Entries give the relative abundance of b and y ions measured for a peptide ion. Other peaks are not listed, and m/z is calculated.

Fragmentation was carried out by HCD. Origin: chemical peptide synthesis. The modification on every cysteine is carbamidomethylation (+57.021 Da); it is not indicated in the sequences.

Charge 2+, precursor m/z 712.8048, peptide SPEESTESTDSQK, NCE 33
(185.092,58) <b2>
(314.135,52) <b3>
(362.203,57) <y3>
(443.177,61) <b4>
(477.230,36) <y4>
(665.310,72) <y6>
(669.289,97) <y12^2+>
(982.432,100) <y9>
(1240.518,39) <y11>

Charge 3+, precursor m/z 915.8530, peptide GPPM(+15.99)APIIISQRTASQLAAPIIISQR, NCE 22
(155.081,28) <b2>
(175.119,5) <y1>
(252.134,6) <b3>
(390.210,2) <y3>
(399.170,16) <b4>
(413.761,3) <y7^2+>
(470.207,52) <b5>
(680.344,4) <b7>
(725.398,3) <b14^2+>
(793.428,6) <b8>
(812.978,4) <y15^2+>
(826.515,26) <y7>
(832.943,4) <b16^2+>
(889.485,23) <b17^2+>
(920.524,18) <y17^2+>
(925.004,16) <b18^2+>
(960.522,32) <b19^2+>
(968.589,14) <y9>
(977.066,18) <y18^2+>
(1033.608,11) <y19^2+>
(1138.676,100) <y21^2+>
(1174.195,19) <y22^2+>
(1247.712,7) <y23^2+>
(1296.239,67) <y24^2+>
(1296.763,90) <y12>

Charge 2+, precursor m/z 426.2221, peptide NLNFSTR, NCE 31
(175.119,10) <y1>
(228.134,17) <b2>
(255.637,1) <y4^2+>
(276.167,7) <y2>
(342.177,3) <b3>
(363.199,19) <y3>
(489.246,1) <b4>
(510.267,34) <y4>
(624.310,100) <y5>
(737.394,5) <y6>

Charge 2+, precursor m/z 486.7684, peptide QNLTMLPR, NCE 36
(175.119,27) <y1>
(243.109,18) <b2>
(272.172,58) <y2>
(356.193,5) <b3>
(385.256,40) <y3>
(516.296,82) <y4>
(617.344,100) <y5>
(730.428,47) <y6>
(844.471,15) <y7>

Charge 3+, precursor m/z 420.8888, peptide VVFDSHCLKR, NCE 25
(175.119,4) <y1>
(199.144,10) <b2>
(303.214,1) <y2>
(346.213,1) <b3>
(357.197,3) <y5^2+>
(400.713,19) <y6^2+>
(416.298,1) <y3>
(458.227,10) <y7^2+>
(531.761,100) <y8^2+>
(576.329,4) <y4>
(581.295,25) <y9^2+>
(713.388,2) <y5>
(800.420,2) <y6>
(915.447,1) <y7>

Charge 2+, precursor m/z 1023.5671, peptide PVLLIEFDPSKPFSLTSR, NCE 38
(175.119,7) <y1>
(197.128,47) <b2>
(262.151,1) <y2>
(310.213,65) <b3>
(363.199,2) <y3>
(423.297,25) <b4>
(536.381,3) <b5>
(560.311,1) <y10^2+>
(563.315,1) <y5>
(665.423,1) <b6>
(807.436,21) <y7>
(935.531,3) <y8>
(1022.563,3) <y9>
(1119.616,100) <y10>
(1234.643,7) <y11>
(1381.711,8) <y12>
(1510.754,8) <y13>
(1623.838,4) <y14>

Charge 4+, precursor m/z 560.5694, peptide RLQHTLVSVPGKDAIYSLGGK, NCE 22
(147.113,8) <y1>
(204.134,4) <y2>
(261.156,7) <y3>
(268.159,16) <b4^2+>
(312.671,4) <y6^2+>
(318.682,59) <b5^2+>
(375.224,66) <b6^2+>
(424.759,53) <b7^2+>
(439.598,4) <b12^3+>
(461.272,15) <y5>
(468.275,26) <b8^2+>
(477.940,18) <b13^3+>
(501.619,20) <b14^3+>
(517.809,29) <b9^2+>
(526.293,5) <y10^2+>
(535.307,34) <y16^3+>
(535.310,34) <b4>
(539.314,22) <b15^3+>
(568.989,10) <y17^3+>
(593.669,7) <b16^3+>
(594.846,14) <b11^2+>
(603.330,100) <y12^2+>
(624.335,47) <y6>
(636.358,10) <b5>
(652.864,7) <y13^2+>
(696.380,61) <y14^2+>
(737.419,13) <y7>
(745.914,76) <y15^2+>
(751.926,9) <b14^2+>
(802.456,38) <y16^2+>
(808.456,14) <y8>
(808.468,14) <b15^2+>
(852.980,7) <y17^2+>
(923.483,19) <y9>

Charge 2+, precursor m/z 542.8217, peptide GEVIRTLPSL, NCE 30
(132.102,11) <y1>
(187.071,16) <b2>
(219.134,7) <y2>
(286.140,8) <b3>
(316.187,67) <y3>
(328.690,1) <b6^2+>
(385.232,2) <b7^2+>
(399.224,1) <b4>
(429.271,2) <y4>
(433.758,6) <b8^2+>
(477.274,3) <b9^2+>
(555.325,6) <b5>
(656.373,12) <b6>
(686.420,12) <y6>
(769.457,100) <b7>
(799.504,23) <y7>
(898.572,21) <y8>
(953.541,19) <b9>